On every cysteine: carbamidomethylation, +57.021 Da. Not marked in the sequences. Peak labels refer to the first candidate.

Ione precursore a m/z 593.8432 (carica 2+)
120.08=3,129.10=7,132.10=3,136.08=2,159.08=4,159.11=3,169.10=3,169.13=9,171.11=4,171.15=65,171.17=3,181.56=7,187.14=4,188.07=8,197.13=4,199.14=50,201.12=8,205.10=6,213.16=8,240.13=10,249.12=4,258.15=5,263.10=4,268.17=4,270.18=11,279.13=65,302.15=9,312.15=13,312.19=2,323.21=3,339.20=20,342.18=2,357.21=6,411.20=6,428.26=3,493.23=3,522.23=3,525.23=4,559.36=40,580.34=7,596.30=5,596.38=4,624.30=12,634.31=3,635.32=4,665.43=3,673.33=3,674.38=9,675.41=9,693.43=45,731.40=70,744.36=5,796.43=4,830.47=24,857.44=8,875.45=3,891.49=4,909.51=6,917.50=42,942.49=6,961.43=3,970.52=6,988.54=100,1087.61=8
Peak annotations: y1 at 132.10, y5 at 559.36, y6 at 674.38, y7 at 731.40, y8 at 830.47, y9 at 917.50, y10 at 988.54, y11 at 1087.61, b2 at 199.14, b3 at 270.18, b4 at 357.21, b10 at 942.49, y10-H2O at 970.52, b4-H2O at 339.20, a2 at 171.15, internal-AS at 159.08, internal-VA at 171.11, internal-VAS-H2O at 240.13, internal-VAS at 258.15, internal-SRAI at 428.26
Peptide matches:
#1 VVASVGDSRAIL [very strong, 99%]
PTMs: none
Elemental formula: C51H91N15O17
Monoisotopic mass: 1185.6717 Da
Mass error: +0.1 ppm
Matched intensity: 60%
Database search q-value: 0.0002
Protein: Protein phosphatase Mn(2+)-dependent 1K (PPM1K, Q8N3J5)
Protein positions: 202-213
Taxon: Homo sapiens
Precursor neutral mass: 1185.672 Da
Order taken from the database: S8-A10

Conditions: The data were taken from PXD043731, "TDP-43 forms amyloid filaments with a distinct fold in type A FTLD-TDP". organism=Homo sapiens. Proteolysis: chymotrypsin. Peptides were fragmented with HCD and the spectra were recorded on Orbitrap Eclipse.